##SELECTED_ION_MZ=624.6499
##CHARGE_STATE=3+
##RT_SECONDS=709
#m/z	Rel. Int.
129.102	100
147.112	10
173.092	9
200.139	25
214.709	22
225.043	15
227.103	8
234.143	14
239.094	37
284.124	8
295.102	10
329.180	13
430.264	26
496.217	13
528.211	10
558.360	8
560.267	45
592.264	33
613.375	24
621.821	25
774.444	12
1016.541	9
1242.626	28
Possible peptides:
#1 AKETAEPENQTDKPVSK (almost certain, 99%)
Mods: none; Elemental formula: C78H130N22O31; Calculated mass: 1870.9272 Da; Mass error: +0.3 ppm; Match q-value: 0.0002; Species: Dreissena polymorpha; Stretches of unproven order: A1-K2, T4-E6, P7-E8, N9-Q10, T11-D12, P14-V15
Identified fragments: 129.102 y(1)-H2O | 1242.626 y(11) | 430.264 y(4) | 621.821 y(11)++ | 200.139 b(2) | 234.143 y(2) | 329.180 b(3) | 774.444 y(7) | 147.112 y(1) | 1016.541 y(9) | 558.360 y(5)

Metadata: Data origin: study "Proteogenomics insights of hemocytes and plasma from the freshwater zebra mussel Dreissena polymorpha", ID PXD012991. The biological material was derived from Dreissena polymorpha. Protease used: trypsin. The measurements were made on Q Exactive.